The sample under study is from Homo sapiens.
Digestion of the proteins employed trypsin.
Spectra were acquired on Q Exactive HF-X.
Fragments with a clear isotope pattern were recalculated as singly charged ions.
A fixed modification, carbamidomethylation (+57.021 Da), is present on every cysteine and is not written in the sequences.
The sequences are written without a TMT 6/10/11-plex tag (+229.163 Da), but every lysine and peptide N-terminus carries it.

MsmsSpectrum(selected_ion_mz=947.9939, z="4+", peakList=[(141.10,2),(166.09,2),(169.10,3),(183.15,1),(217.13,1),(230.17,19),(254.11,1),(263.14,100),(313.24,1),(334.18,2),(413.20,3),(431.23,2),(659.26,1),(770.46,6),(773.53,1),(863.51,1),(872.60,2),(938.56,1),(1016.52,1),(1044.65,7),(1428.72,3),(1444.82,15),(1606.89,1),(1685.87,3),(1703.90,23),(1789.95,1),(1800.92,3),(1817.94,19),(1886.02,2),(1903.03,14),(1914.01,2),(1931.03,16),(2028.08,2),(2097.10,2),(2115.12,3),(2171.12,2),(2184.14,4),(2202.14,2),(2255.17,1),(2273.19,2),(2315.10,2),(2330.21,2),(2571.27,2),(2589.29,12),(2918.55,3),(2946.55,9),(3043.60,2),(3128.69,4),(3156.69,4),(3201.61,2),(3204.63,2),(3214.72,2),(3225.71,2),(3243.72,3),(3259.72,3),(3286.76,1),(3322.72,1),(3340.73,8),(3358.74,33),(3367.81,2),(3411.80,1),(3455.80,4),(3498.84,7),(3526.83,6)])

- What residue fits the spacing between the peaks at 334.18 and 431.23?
  The interval measures 97.05 and matches proline (P), residue mass 97.05.

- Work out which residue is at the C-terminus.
  Phenylalanine (F).

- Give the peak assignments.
  * 166.09 = y1+ +F
* 263.14 = y2+ +P
* 334.18 = y3+ +A
* 431.23 = y4+ +P
* 773.53 = b3+ +SKV
* 872.60 = b4+ +V
* 1044.65 = b6+ +GD
* 1444.82 = b9+ +REN[Deamidated]
* 1703.90 = b12+ +GSD
* 1817.94 = b13+ +N
* 1931.03 = b14+ +L
* 2028.08 = b15+ +P
* 2115.12 = b16+ +S
* 2202.14 = b17+ +S
* 2273.19 = b18+ +A
* 2330.21 = b19+ +G
* 2589.29 = b22+ +SGD
* 2946.55 = b23+ +K
* 3043.60 = b24+ +P
* 3156.69 = b25+ +L
* 3243.72 = b26+ +S
* 3358.74 = b27+ +D
* 3455.80 = b28+ +P
* 3526.83 = b29+ +A
* 1800.92 = b13-NH3+
* 1914.01 = b14-NH3+
* 2097.10 = b16-H2O+
* 2184.14 = b17-H2O+
* 2255.17 = b18-H2O+
* 2571.27 = b22-H2O+
* 3225.71 = b26-H2O+
* 3340.73 = b27-H2O+
* 1789.95 = a13+
* 1903.03 = a14+
* 2918.55 = a23+
* 3128.69 = a25+
* 3498.84 = a29+
* 141.10 = int. PA-CO
* 169.10 = int. PA
* 413.20 = int. PLSD
* 230.17 = tag ion

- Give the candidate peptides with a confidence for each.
  #1 SKVVGDREN[Deamidated]GSDNLPSSAGSGDKPLSDPAPF: 0.95

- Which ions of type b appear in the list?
  b3, b4, b6, b9, b12, b13, b14, b15, b16, b17, b18, b19, b22, b23, b24, b25, b26, b27, b28 and b29.

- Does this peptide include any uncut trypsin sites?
  2 left uncut: after K2 and R7.